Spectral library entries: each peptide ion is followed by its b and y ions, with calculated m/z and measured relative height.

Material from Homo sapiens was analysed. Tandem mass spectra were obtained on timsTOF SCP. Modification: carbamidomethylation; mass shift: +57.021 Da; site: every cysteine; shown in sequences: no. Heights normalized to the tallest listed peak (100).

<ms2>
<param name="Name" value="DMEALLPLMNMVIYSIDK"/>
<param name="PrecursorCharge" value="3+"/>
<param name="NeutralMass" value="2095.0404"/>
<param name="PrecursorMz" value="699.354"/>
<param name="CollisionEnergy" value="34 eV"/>
<m_z>247.075 262.140 376.117 447.154 462.256 560.238 607.301 625.319 673.323 712.370 738.403 768.912 770.375 837.472 968.512 1014.500 1082.555 1213.596</m_z>
<rel>79 46 100 53 77 67 54 67 44 65 75 57 54 27 46 30 21 53</rel>
<assignment>"b2" "y2" "b3" "b4" "y4" "b5" "y10 2+" "y5" "b6" "y12 2+" "y6" "y13 2+" "b7" "y7" "y8" "b9" "y9" "y10"</assignment>
</ms2>

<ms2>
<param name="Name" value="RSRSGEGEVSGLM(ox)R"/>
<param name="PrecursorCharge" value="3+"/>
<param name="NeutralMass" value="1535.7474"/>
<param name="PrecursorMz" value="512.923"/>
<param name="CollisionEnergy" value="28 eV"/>
<m_z>322.154 430.204 479.739 492.260 523.255 551.765 579.292 608.307 690.830</m_z>
<rel>43 52 53 100 64 62 28 73 90</rel>
<assignment>"y2" "b8 2+" "b9 2+" "y4" "b10 2+" "b11 2+" "y5" "b12 2+" "y13 2+"</assignment>
</ms2>

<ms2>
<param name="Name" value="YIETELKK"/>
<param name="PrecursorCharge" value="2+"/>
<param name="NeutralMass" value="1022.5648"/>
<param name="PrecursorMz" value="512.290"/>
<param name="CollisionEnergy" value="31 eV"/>
<m_z>275.208 277.155 388.292 618.382 747.425 860.509 877.467</m_z>
<rel>14 20 34 71 100 44 37</rel>
<assignment>"y2" "b2" "y3" "y5" "y6" "y7" "b7"</assignment>
</ms2>

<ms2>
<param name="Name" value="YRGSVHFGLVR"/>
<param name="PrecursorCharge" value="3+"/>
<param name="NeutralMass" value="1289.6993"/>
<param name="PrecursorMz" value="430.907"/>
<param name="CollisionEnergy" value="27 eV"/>
<m_z>274.187 320.172 350.680 364.714 387.271 424.214 444.293 452.725 464.225 486.275 509.267 563.294 591.361 700.353 728.420 827.489</m_z>
<rel>32 18 34 50 18 23 41 40 26 38 30 85 100 9 9 17</rel>
<assignment>"y2" "b2" "b6 2+" "y6 2+" "y3" "b7 2+" "y4" "b8 2+" "b4" "y9 2+" "b9 2+" "b5" "y5" "b6" "y6" "y7"</assignment>
</ms2>

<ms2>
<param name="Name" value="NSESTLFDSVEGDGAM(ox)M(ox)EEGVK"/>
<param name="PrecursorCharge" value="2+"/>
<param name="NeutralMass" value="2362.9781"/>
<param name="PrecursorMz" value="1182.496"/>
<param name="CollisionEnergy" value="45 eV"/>
<m_z>632.289 708.323 779.357 855.359 894.384 981.416 983.417 1080.484 1266.548 1585.636</m_z>
<rel>67 39 61 16 67 76 96 100 56 70</rel>
<assignment>"b6" "y6" "b7" "y7" "b8" "b9" "y9" "b10" "b12" "y15"</assignment>
</ms2>

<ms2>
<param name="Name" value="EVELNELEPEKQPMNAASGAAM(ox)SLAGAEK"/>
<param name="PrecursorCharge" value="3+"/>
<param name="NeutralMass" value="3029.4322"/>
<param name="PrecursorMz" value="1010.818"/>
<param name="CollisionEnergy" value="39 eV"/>
<m_z>404.214 475.251 482.742 554.769 585.288 675.367 714.330 719.857 827.415 860.903 926.443 956.457 961.962 1005.478 1053.510 1108.530 1278.601</m_z>
<rel>63 31 69 78 13 36 34 51 18 100 72 34 74 57 48 24 41</rel>
<assignment>"y4" "y5" "y10 2+" "y12 2+" "b5" "y7" "b6" "b12 2+" "b7" "y18 2+" "b16 2+" "b8" "b17 2+" "b18 2+" "b9" "y12" "b24 2+"</assignment>
</ms2>

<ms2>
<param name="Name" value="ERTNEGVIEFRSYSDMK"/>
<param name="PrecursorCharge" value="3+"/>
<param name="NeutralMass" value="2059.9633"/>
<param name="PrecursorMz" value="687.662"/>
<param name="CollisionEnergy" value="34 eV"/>
<m_z>278.153 501.242 517.242 638.306 643.276 687.306 687.840 786.374 892.416 899.458 1028.501 1175.569</m_z>
<rel>100 71 82 87 27 73 77 67 67 44 73 18</rel>
<assignment>"y2" "b4" "y8 2+" "y10 2+" "y5" "b6" "y11 2+" "b7" "b15 2+" "b8" "b9" "b10"</assignment>
</ms2>

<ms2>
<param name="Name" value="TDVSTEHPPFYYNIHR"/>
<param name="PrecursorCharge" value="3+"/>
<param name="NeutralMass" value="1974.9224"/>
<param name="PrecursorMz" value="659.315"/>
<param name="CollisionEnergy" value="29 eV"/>
<m_z>316.150 403.182 425.262 433.219 539.305 603.806 633.273 637.788 672.336 702.368 736.857 770.332 787.381 830.897 832.883 880.431 901.413 937.945 1111.505 1206.605 1274.569</m_z>
<rel>33 30 61 28 35 41 22 46 63 9 42 53 37 90 35 100 39 36 32 26 25</rel>
<assignment>"b3" "b4" "y3" "y6 2+" "y4" "y9 2+" "b6" "b11 2+" "y10 2+" "y5" "y11 2+" "b7" "y12 2+" "y13 2+" "b14 2+" "y14 2+" "b15 2+" "y15 2+" "b10" "y9" "b11"</assignment>
</ms2>

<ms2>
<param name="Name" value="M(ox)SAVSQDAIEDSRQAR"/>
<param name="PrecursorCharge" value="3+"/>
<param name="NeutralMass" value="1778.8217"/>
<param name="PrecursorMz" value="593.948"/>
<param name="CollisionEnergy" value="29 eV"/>
<m_z>306.112 405.180 487.754 580.786 644.816 688.332 737.866 773.384 816.900 861.417</m_z>
<rel>57 44 72 92 34 100 66 51 68 56</rel>
<assignment>"b3" "b4" "y8 2+" "y10 2+" "y11 2+" "y12 2+" "y13 2+" "y14 2+" "y15 2+" "y7"</assignment>
</ms2>

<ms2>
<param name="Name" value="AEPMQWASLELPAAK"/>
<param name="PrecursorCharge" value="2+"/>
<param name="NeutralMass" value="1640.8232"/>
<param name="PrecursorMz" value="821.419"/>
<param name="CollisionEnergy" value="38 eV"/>
<m_z>289.187 298.140 386.240 429.180 499.324 557.239 628.366 741.451 743.318 814.355 828.483 899.520 1085.599 1213.658</m_z>
<rel>57 86 58 58 51 69 100 56 21 17 78 49 59 56</rel>
<assignment>"y3" "b3" "y4" "b4" "y5" "b5" "y6" "y7" "b6" "b7" "y8" "y9" "y10" "y11"</assignment>
</ms2>